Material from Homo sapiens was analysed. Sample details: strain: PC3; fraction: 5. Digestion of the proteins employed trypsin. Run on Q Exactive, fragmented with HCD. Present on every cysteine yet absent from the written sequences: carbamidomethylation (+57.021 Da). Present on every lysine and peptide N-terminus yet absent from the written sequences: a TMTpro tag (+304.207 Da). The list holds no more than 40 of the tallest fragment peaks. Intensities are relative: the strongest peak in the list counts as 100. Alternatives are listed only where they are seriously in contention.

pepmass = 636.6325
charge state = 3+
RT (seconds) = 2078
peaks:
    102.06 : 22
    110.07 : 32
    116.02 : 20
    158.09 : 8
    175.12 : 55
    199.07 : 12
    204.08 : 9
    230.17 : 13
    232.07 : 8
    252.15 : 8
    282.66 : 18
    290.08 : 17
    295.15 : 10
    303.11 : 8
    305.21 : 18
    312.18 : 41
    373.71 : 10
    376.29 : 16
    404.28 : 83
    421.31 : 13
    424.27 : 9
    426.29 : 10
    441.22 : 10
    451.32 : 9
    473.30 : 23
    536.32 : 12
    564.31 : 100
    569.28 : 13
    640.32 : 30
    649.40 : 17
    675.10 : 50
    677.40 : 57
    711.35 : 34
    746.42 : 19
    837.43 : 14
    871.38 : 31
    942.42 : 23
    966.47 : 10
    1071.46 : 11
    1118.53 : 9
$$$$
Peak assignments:
- imm. E, 102.06
- imm. H, 110.07
- y1-NH3, 158.09
- y1, 175.12
- int AC-CO, 204.08
- int AC, 232.07
- int CE, 290.08
- y2-NH3, 295.15
- int ACA, 303.11
- cleaved tag, 305.21
- y2, 312.18
- a1, 376.29
- b1, 404.28
- y3, 441.22
- a2, 536.32
- b2, 564.31
- y4, 569.28
- y5, 640.32
- a3, 649.40
- b3, 677.40
- y6, 711.35
- b4, 837.43
- y7, 871.38
- y8, 942.42
- b5, 966.47
- y9, 1071.46
Interpretation: VCLCEACAAQEHR
Confidence in the match: 0.99
PTMs: only the fixed ones
Molecular formula: C70[13C]7H127N23[15N]2O25S3
Theoretical neutral mass: 1906.8773 Da
Error: -0.8 ppm
Bond coverage: 12 of 12
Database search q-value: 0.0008
Organism: Homo sapiens
Residues whose order the peaks leave open: none